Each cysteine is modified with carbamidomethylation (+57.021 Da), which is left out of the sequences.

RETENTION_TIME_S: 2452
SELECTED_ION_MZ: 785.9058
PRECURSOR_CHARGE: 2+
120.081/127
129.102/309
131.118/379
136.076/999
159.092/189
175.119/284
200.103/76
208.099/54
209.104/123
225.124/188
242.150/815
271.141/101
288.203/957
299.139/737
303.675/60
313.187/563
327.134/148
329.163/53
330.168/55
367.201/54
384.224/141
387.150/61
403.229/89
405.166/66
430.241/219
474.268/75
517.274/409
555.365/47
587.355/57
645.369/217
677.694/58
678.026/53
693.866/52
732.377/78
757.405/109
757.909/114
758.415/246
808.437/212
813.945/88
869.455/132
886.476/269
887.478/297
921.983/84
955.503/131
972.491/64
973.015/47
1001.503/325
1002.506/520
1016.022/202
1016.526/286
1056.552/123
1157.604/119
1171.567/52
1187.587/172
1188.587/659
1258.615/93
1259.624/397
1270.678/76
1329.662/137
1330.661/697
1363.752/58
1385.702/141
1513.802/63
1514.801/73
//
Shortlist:
1) LQAAWDQGNLADIR (prob. 99%)
Molecular formula: C68H107N21O22 | Calculated monoisotopic mass: 1569.7900 Da | Intensity explained: 38% | Backbone bonds with an ion: 11 of 13 | Residues whose order the peaks leave open: L1-Q2, G8-N9
Assigned peaks:
- 288.203: y2
- 242.150: b2
- 313.187: b3
- 1001.503: y9
- 887.478: y8 isotope
- 175.119: y1
- 886.476: y8
- 758.415: y7
- 159.092: immonium W
- 225.124: b2-NH3
- 1187.587: y10
- 384.224: b4
- 1329.662: y12
- 869.455: y8-NH3
- 271.141: internal QAA
- 1258.615: y11
- 403.229: y3
- 474.268: y4
- 587.355: y5
- 367.201: b4-NH3
- 329.163: internal AAW
Likely also present: YYSTSEIKDLTTFYKSPTGR, charge 3, m/z 786.39; its peaks: b2 327.134, y4 430.241, y5 517.274, y6 645.369, y7 808.437, y8 955.503, y9 1056.552, y10 1157.604, y11 1270.678, y12 1385.702, y13 1513.802

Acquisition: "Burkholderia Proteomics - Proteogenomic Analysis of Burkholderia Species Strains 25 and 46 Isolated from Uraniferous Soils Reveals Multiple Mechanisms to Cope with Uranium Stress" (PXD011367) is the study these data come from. Species: Burkholderia sp. H5.7(2011). Two Burkholderia strains isolated from uranium-contaminated soil were grown in microcosms with or without uranyl nitrate to study how they cope with uranium stress. Cell proteomes from treated and untreated cultures at day 1, the time of maximum uranium depletion, were compared by label-free shotgun proteomics alongside genome sequencing. Conditions of this sample: strain: SRS-46; genome: SAMN08567954; material: cells; treatment: untreated (no uranium); dose: 0 µM uranium; time: 1 day; medium: 4 M medium with 0.04% yeast extract. enzyme=trypsin. The spectra were recorded on Q Exactive.